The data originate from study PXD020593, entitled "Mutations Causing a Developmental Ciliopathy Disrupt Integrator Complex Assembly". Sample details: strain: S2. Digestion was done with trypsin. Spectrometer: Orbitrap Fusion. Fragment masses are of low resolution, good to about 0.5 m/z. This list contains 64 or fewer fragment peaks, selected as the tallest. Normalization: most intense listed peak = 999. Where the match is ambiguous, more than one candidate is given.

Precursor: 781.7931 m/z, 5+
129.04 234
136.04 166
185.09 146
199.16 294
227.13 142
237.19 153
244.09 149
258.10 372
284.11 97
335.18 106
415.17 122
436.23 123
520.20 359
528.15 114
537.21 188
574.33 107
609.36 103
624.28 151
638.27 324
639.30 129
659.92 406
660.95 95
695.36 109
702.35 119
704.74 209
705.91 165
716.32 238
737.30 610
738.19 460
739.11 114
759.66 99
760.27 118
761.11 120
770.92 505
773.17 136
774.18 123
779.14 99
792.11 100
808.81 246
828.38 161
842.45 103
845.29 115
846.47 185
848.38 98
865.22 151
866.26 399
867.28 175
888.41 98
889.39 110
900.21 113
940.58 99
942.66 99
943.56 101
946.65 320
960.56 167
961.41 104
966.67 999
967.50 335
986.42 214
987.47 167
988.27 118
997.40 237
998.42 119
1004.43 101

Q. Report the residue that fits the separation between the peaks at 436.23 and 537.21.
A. Here the gap is 100.98, a match for threonine (T) with its residue mass of 101.05.

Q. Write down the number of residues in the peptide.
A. It has 37 residues.

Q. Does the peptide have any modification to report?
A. None to report.

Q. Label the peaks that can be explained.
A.
  335.18 y3
  436.23 y4
  537.21 y5
  638.27 y6
  737.30 y7
  866.26 y8
  997.40 y9
  624.28 b11^2+
  659.92 b12^2+
  716.32 b13^2+
  770.92 b21^3+
  946.65 b27^3+
  129.04 y1-H2O
  520.20 y5-NH3
  136.04 imm(Y)
  639.30 y6 isotope
  867.28 y8 isotope
  998.42 y9 isotope

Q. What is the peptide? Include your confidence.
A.
* TYKTERPVNSAAISPIMDHVVLGGGQDAMEVTTTSTK: 0.99